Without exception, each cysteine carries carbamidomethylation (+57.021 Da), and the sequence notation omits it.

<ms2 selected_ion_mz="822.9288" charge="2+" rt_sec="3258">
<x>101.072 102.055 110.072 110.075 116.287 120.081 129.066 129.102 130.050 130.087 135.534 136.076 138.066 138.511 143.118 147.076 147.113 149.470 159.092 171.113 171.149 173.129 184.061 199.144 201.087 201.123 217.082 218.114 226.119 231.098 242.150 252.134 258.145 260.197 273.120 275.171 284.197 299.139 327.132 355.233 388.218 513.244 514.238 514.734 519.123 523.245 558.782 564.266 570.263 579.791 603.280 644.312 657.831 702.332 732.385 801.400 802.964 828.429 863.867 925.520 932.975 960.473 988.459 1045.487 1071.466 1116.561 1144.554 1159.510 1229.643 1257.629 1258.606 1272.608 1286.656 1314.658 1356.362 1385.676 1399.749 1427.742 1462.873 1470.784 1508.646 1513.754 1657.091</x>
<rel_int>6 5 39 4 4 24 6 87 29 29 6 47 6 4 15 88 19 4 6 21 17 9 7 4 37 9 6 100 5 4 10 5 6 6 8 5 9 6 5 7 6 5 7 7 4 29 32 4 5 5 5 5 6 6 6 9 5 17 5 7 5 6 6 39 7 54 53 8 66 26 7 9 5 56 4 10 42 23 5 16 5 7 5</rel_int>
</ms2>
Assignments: 147.08 y1 +Q, 218.11 y2 +A, 388.22 y4 +GI, 273.12 b3 +TGN, 644.31 b7, 828.43 b9 +LA, 988.46 b10 +C, 1045.49 b11 +G, 523.25 b11²⁺, 1144.55 b12 +V, 1257.63 b13 +I, 1314.66 b14 +G, 657.83 b14²⁺, 1427.74 b15 +I, 129.07 y1-H2O, 130.05 y1-NH3, 201.09 y2-NH3, 327.13 b4-NH3, 514.24 b11-H2O²⁺, 514.73 b11-NH3²⁺, 564.27 b12-NH3²⁺, 960.47 a10, 1116.56 a12, 1229.64 a13, 1286.66 a14, 1399.75 a15, 143.12 internal-IG-CO, 171.11 internal-IG, 242.15 internal-GIA, 284.20 internal-IGI, 355.23 internal-IGIA, 101.07 imm. Q
Candidate: TGNAGSRLACGVIGIAQ
Conf.: very high
Modifications: only the fixed ones | Monoisotopic mass: 1643.8413 Da | Precursor error: +1.0 ppm | Bonds covered: 10 of 16 | Protein: Superoxide dismutase [Cu-Zn] (Sod1, P08228) | Residues: 138-154 | Precursor neutral mass: 1643.843 Da | Order not shown by the fragments: T1-N3, A4-R7, L8-A9

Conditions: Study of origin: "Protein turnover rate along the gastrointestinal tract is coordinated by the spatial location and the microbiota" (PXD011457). The sample analysed here came from Mus musculus. Digestion protease: trypsin. The technique used to fragment the peptides was HCD.